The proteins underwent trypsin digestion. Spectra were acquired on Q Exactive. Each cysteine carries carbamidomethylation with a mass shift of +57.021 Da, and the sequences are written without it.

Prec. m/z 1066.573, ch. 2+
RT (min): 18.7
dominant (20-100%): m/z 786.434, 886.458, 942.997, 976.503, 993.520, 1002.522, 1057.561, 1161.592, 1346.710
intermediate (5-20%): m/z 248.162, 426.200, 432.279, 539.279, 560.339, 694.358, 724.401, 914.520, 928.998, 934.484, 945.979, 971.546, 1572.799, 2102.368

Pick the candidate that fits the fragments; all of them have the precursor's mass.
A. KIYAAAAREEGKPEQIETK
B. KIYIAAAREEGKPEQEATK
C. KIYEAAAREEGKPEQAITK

KIYEAAAREEGKPEQAITK, choice C.

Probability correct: 99%
Peak labels:
y2 248.162
int(PEQA) 426.200
y4 432.279
int(PEQAI) 539.279
y5 560.339
y7 786.434
b16^2+ 886.458
y8 914.520
b17-17^2+ 934.484
b17^2+ 942.997
y17^2+ 945.979
y9 971.546
b18^2+ 993.520
y18^2+ 1002.522
prec-18^2+ 1057.561
b10 1161.592
b12 1346.710
b14 1572.799